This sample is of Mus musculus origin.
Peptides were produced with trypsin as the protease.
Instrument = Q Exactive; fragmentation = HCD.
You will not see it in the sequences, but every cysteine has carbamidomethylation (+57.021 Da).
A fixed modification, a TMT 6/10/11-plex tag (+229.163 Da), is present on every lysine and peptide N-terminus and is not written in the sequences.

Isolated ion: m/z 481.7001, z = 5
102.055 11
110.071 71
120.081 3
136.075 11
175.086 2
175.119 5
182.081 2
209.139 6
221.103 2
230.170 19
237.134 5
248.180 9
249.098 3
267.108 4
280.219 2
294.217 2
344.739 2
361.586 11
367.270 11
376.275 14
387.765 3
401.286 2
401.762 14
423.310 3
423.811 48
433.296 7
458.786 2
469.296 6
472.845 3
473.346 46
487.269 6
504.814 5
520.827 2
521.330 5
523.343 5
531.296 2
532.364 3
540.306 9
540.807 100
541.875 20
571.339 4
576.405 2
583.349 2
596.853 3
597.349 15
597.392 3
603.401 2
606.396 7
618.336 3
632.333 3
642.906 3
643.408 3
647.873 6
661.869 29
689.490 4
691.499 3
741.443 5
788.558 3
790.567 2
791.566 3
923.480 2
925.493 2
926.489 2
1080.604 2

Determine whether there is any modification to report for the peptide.
No, none to report.

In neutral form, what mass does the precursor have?
2403.464 Da, i.e. (m/z − 1.00728) × 5.

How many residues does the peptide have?
It has 12 residues.

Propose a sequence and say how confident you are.
KTNYDIEHVIKK
Confidence: 99%
Not ruled out: none found

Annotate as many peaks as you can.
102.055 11 immonium E
110.071 71 immonium H
120.081 3 ?
136.075 11 immonium Y
175.086 2 ?
175.119 5 ?
182.081 2 ?
209.139 6 internal-HV-28
221.103 2 ?
230.170 19 tag ion
237.134 5 internal-HV
248.180 9 ?
249.098 3 internal-EH-18
267.108 4 internal-EH
280.219 2 ?
294.217 2 b1^2
344.739 2 b2^2
361.586 11 y5^3
367.270 11 y2^2
376.275 14 y1
387.765 3 ?
401.286 2 ?
401.762 14 b3^2
423.310 3 ?
423.811 48 y3^2
433.296 7 ?
458.786 2 ?
469.296 6 ?
472.845 3 ?
473.346 46 y4^2
487.269 6 b8^3
504.814 5 ?
520.827 2 ?
521.330 5 ?
523.343 5 ?
531.296 2 ?
532.364 3 ?
540.306 9 ?
540.807 100 b5^2
541.875 20 y5^2
571.339 4 ?
576.405 2 ?
583.349 2 ?
596.853 3 ?
597.349 15 b6^2
597.392 3 y6-18^2
603.401 2 ?
606.396 7 y6^2
618.336 3 ?
632.333 3 ?
642.906 3 ?
643.408 3 ?
647.873 6 ?
661.869 29 b7^2
689.490 4 ?
691.499 3 ?
741.443 5 ?
788.558 3 ?
790.567 2 ?
791.566 3 ?
923.480 2 ?
925.493 2 ?
926.489 2 ?
1080.604 2 b5

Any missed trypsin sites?
Count: 2. Location: after K1 and K11.